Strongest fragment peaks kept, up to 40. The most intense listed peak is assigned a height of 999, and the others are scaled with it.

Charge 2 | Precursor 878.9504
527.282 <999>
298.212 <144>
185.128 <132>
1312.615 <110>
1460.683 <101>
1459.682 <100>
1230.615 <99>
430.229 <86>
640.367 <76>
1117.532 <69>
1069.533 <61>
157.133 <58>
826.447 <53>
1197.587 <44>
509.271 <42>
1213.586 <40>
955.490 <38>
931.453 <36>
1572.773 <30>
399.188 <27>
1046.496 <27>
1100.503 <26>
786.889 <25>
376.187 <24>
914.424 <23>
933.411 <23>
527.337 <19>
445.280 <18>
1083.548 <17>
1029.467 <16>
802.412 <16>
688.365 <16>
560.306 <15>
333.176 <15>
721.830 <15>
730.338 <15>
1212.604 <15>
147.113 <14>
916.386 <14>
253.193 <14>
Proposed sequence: ALLFDQNEWLPPGEK
Confidence: 99%
Not ruled out: none found
PTMs: none | Theoretical neutral mass: 1755.8832 Da | Mass error: +1.7 ppm | Intensity explained: 94% | Organism: Schizosaccharomyces pombe | Neutral mass: 1755.886 Da
Peak identities:
527.282 <999> <y5>
298.212 <144> <b3>
185.128 <132> <b2>
1312.615 <110> <y11>
1460.683 <101> <y12 iso1>
1459.682 <100> <y12>
1230.615 <99> <b10>
430.229 <86> <y4>
640.367 <76> <y6>
1117.532 <69> <b9>
1069.533 <61> <y9>
157.133 <58> <a2>
826.447 <53> <y7>
1197.587 <44> <y10>
509.271 <42> <y5-18>
1213.586 <40> <b10-17>
955.490 <38> <y8>
931.453 <36> <b8>
1572.773 <30> <y13>
399.188 <27> <unassigned>
1046.496 <27> <unassigned>
1100.503 <26> <b9-17>
786.889 <25> <y13^2>
376.187 <24> <int. LFD>
914.424 <23> <b8-17>
933.411 <23> <unassigned>
527.337 <19> <unassigned>
445.280 <18> <b4>
1083.548 <17> <unassigned>
1029.467 <16> <unassigned>
802.412 <16> <b7>
688.365 <16> <b6>
560.306 <15> <b5>
333.176 <15> <y3>
721.830 <15> <y12-17^2>
730.338 <15> <y12^2>
1212.604 <15> <b10-18>
147.113 <14> <y1>
916.386 <14> <unassigned>
253.193 <14> <unassigned>

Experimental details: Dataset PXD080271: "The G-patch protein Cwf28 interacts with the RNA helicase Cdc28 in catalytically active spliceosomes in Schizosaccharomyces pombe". The sample was taken from Schizosaccharomyces pombe. Recorded for this sample: strain: h- cwf28-TAP::KanMX4; genotype: Cwf28 C-terminally TAP-tagged; material: tandem affinity purification eluate from cells; treatment: bait: Cwf28-TAP; medium: YE + 5S, 32 °C; extract: tandem affinity purification, tryptic digest. Digestion: trypsin. The peptide ions were fragmented by HCD; the mass spectrometer was LTQ Orbitrap Elite.